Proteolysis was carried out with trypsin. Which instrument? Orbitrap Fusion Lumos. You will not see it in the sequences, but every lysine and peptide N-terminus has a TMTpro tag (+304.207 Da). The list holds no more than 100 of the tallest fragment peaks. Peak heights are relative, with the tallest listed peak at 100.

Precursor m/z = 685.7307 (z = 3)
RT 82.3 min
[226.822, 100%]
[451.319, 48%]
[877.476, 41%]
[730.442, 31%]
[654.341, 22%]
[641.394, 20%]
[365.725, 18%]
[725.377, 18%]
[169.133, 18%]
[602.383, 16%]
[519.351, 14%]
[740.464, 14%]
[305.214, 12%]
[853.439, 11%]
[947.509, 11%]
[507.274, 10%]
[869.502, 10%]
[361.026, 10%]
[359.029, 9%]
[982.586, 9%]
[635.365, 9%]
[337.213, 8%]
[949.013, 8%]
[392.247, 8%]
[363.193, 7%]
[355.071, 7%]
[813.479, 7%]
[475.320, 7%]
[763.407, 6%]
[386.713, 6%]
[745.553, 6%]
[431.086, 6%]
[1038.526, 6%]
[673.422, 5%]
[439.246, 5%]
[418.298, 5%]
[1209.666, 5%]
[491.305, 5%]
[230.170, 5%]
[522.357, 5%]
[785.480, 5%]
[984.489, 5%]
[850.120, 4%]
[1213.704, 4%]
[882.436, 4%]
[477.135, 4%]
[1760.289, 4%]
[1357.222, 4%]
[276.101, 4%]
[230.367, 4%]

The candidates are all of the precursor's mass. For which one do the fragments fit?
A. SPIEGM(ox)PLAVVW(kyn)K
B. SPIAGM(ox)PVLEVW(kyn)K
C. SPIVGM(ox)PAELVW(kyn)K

It's B: SPIAGM(ox)PVLEVW(kyn)K.

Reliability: good
Fragment matches:
451.319 y1
877.476 b6
730.442 b5
641.394 y2
602.383 b3
740.464 y3
305.214 intact tag
869.502 y4
982.586 y5
392.247 b1
813.479 b6-64
673.422 b4
276.101 internal AGM(ox)